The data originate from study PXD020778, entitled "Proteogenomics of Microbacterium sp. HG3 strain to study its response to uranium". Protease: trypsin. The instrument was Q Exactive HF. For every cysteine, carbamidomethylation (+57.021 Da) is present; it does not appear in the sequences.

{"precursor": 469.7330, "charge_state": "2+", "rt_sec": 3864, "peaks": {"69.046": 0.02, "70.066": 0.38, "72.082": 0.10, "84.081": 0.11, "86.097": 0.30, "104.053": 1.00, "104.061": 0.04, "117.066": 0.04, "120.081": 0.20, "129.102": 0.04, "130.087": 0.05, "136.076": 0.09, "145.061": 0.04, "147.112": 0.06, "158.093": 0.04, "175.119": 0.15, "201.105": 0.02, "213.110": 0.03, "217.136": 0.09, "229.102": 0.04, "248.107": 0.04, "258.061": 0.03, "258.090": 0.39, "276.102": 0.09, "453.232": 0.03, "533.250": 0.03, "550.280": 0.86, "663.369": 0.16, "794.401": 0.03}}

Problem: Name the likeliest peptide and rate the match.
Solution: GSMLPMFR, 0.99

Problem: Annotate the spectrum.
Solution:
175.119,y1
453.232,y3
550.280,y4
663.369,y5
794.401,y6
145.061,b2
276.102,b3
158.093,y1-NH3
533.250,y4-NH3
258.090,b3-H2O
117.066,a2
248.107,a3
201.105,internal-PM-CO
229.102,internal-PM
70.066,Imm-P
86.097,Imm-L/I
104.053,Imm-M
120.081,Imm-F

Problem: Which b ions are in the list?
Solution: b2 and b3.

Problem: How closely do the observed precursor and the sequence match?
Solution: Computed m/z 469.7330, giving +0.1 ppm error.

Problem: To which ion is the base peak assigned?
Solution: Assignment for m/z 104.053: Imm-M, i.e. the immonium ion of methionine.

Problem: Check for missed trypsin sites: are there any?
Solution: No.